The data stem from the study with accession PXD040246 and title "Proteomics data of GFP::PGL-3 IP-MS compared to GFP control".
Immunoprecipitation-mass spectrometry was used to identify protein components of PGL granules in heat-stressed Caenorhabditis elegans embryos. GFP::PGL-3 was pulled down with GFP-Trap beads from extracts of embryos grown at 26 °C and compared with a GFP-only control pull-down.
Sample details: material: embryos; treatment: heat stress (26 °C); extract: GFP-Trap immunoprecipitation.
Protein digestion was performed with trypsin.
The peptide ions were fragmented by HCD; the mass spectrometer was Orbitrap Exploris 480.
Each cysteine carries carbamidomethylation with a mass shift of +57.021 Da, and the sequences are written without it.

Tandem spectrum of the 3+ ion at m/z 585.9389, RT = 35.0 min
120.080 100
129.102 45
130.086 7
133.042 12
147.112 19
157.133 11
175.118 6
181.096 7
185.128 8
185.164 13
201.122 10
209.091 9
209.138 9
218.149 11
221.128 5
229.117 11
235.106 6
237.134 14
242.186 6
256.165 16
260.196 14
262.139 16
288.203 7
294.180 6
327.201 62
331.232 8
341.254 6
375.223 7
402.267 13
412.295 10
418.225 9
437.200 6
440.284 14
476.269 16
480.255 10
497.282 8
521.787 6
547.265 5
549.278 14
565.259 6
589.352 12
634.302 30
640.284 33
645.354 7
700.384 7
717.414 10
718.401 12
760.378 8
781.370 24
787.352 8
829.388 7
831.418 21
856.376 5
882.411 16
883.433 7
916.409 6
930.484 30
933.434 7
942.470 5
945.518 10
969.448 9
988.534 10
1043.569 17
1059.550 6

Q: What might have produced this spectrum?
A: HVSVGCFSTFSEAEAK, very strong

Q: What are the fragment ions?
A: 147.11 (y1); 218.15 (y2); 418.23 (y4); 547.27 (y5); 634.30 (y6); 781.37 (y7); 882.41 (y8); 969.45 (y9); 237.13 (b2); 480.26 (b5); 640.28 (b6); 787.35 (b7); 129.10 (y1-18); 130.09 (y1-17); 201.12 (y2-17); 856.38 (b8-18); 209.14 (a2); 120.08 (imm(F)); 133.04 (imm(C(cam)))

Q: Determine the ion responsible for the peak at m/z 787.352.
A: The peak at m/z 787.352 is the ion b7, which here means the first 7 residues (HVSVGCF), charge 1+.

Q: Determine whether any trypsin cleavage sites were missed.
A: None.

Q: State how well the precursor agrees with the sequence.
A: The computed m/z is 585.9384; the error is therefore +0.8 ppm.